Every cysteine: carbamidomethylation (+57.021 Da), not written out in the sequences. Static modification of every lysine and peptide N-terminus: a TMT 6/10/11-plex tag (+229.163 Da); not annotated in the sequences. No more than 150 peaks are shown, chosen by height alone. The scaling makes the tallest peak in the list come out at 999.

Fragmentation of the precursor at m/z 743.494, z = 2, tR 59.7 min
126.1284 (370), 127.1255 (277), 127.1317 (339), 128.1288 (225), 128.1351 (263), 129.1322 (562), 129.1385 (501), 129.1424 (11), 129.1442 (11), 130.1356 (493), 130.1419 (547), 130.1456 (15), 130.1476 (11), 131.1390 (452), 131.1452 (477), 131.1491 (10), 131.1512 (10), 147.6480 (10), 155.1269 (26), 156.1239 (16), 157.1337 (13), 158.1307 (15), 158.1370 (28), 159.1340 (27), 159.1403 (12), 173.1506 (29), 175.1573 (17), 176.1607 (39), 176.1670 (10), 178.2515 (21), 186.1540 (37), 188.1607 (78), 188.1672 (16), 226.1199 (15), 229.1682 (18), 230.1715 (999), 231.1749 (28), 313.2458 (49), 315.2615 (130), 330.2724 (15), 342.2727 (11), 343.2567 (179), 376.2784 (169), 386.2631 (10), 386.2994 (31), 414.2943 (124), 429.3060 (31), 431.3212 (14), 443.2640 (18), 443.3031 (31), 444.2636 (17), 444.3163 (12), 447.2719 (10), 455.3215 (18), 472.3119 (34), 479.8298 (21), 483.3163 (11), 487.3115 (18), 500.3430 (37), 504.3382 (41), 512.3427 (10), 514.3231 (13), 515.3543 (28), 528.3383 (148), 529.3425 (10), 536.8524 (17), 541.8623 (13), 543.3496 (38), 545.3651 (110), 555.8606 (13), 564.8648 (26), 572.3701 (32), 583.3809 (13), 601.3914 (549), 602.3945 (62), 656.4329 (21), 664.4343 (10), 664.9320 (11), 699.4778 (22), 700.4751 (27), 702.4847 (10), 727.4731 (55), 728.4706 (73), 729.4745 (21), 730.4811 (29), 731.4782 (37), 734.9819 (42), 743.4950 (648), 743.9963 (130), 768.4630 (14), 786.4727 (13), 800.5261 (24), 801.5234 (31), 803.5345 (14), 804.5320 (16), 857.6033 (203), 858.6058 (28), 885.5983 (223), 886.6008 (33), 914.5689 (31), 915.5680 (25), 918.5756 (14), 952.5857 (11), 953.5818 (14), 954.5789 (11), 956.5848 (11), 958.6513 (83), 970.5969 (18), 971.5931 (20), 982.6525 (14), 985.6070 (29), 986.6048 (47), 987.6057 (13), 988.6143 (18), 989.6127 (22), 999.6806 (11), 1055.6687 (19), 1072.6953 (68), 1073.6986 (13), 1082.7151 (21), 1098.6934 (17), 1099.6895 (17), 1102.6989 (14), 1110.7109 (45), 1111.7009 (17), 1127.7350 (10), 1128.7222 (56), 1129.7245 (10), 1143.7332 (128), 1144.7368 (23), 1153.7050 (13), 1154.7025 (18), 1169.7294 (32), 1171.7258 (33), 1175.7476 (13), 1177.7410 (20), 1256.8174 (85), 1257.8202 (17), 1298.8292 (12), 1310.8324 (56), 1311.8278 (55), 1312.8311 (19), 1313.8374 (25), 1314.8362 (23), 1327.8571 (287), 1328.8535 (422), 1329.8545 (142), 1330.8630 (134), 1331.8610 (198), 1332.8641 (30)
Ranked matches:
- LANKPQK (99%)
Formula: C59[13C]12H123N14[15N]3O16
Monoisotopic mass: 1484.9647 Da
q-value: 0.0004
Protein: Large ribosomal subunit protein uL3 (rplC, Q250N2)
Measured neutral mass: 1484.973 Da
Peak identities: 126.1284 [reporter ion]; 127.1255 [reporter ion]; 127.1317 [reporter ion]; 128.1288 [reporter ion]; 128.1351 [reporter ion]; 129.1322 [reporter ion]; 129.1385 [reporter ion]; 129.1424 [reporter ion]; 129.1442 [reporter ion]; 130.1356 [reporter ion]; 130.1419 [reporter ion]; 130.1456 [reporter ion]; 130.1476 [reporter ion]; 131.1390 [reporter ion]; 131.1452 [reporter ion]; 131.1491 [reporter ion]; 131.1512 [reporter ion]; 230.1715 [cleaved tag]; 231.1749 [cleaved tag iso1]; 315.2615 [a1]; 343.2567 [b1]; 376.2784 [y1]; 386.2994 [a2]; 414.2943 [b2]; 443.3031 [b4²⁺]; 479.8298 [y4²⁺]; 483.3163 [b5-NH3²⁺]; 487.3115 [y2-NH3]; 500.3430 [a3]; 504.3382 [y2]; 528.3383 [b3]; 529.3425 [b3 iso1]; 536.8524 [y5²⁺]; 543.3496 [int ANK]; 555.8606 [b6²⁺]; 572.3701 [y6²⁺]; 583.3809 [y3-H2O]; 601.3914 [y3]; 602.3945 [y3 iso1]; 734.9819 [precursor-NH3²⁺]; 743.4950 [precursor²⁺]; 743.9963 [precursor²⁺ iso1]; 857.6033 [a4]; 858.6058 [a4 iso1]; 885.5983 [b4]; 886.6008 [b4 iso1]; 958.6513 [y4]; 982.6525 [b5]; 1055.6687 [y5-NH3]; 1072.6953 [y5]; 1073.6986 [y5 iso1]; 1082.7151 [a6]; 1110.7109 [b6]; 1143.7332 [y6]; 1144.7368 [y6 iso1]

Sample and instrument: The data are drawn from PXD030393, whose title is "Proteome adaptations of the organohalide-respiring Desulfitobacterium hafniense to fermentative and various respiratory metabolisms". organism=Desulfitobacterium hafniense DCB-2. The sample: strain: DCB-2; material: cells; extract: OFF-Gel peptide fraction; fraction: 12. The peptides result from digestion with trypsin. Data were collected with HCD fragmentation on Orbitrap Fusion Lumos.